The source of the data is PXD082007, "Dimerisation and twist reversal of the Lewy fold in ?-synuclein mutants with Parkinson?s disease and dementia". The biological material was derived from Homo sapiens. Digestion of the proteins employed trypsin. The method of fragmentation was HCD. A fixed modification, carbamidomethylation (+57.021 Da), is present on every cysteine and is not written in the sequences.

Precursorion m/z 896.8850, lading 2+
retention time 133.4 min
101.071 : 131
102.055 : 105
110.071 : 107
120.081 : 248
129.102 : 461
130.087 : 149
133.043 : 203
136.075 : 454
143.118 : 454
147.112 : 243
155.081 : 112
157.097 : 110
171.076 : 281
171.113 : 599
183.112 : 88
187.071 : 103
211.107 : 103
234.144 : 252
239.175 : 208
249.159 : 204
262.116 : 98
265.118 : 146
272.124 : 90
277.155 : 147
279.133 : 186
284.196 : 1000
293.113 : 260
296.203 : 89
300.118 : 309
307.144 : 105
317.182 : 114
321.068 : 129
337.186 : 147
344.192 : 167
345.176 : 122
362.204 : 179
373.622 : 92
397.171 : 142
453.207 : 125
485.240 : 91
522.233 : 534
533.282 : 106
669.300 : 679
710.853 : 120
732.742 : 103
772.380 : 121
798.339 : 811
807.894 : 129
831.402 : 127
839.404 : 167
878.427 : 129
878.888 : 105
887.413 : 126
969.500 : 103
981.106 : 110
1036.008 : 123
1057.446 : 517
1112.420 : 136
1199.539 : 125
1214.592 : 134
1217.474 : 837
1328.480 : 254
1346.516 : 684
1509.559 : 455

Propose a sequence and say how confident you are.
GLLYECCVEFCQSK - 0.99

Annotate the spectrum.
imm(Q): 101.071
imm(E): 102.055
imm(F): 120.081
y1-18: 129.102
y1-17: 130.087
imm(C(cam)): 133.043
imm(Y): 136.075
a2: 143.118
y1: 147.112
b2: 171.113
y2: 234.144
internal LY-28: 249.159
internal YE-28: 265.118
internal LY: 277.155
b3: 284.196
internal YE: 293.113
internal CC: 321.068
y3-18: 344.192
y3-17: 345.176
y3: 362.204
y4: 522.233
y5: 669.300
y6: 798.339
y8: 1057.446
y9: 1217.474
y10: 1346.516

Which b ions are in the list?
b2 and b3.